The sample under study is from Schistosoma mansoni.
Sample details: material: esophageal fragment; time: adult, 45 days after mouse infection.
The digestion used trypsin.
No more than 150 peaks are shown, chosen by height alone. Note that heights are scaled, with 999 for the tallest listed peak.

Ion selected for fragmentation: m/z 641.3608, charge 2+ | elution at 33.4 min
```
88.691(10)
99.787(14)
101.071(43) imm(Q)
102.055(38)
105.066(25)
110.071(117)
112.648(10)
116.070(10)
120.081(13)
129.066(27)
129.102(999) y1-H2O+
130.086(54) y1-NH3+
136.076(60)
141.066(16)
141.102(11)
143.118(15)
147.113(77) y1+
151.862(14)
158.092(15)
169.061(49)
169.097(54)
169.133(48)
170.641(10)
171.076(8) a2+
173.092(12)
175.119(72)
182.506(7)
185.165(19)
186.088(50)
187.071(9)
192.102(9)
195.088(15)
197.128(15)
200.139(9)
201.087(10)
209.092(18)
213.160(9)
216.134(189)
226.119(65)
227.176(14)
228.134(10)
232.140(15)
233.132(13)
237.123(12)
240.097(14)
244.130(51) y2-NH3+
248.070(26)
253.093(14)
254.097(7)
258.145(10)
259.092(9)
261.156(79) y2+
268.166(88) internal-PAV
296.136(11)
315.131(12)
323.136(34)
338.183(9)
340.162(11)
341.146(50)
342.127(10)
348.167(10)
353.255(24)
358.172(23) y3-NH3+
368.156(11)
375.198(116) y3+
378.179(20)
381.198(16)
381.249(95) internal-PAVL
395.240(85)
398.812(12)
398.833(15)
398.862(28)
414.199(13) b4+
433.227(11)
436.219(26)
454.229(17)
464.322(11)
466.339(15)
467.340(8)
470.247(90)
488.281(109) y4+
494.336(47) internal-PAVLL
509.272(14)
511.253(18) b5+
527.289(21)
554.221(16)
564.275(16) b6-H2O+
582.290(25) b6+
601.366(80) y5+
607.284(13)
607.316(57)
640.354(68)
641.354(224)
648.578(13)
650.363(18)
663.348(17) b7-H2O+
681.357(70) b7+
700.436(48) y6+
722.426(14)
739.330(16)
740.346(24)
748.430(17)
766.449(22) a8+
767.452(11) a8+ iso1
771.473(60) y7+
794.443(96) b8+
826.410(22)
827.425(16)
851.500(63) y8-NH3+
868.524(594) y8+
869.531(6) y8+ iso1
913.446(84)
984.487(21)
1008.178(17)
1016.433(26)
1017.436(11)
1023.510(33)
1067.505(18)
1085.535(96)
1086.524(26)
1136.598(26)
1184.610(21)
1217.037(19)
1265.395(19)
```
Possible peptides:
* [Gln->pyro-Glu]-QSSKPAVLLNNK: almost certain
PTMs: cyclisation to pyroglutamate on the N-terminus
Precursor mass error: -1.4 ppm
Explained intensity: 52%
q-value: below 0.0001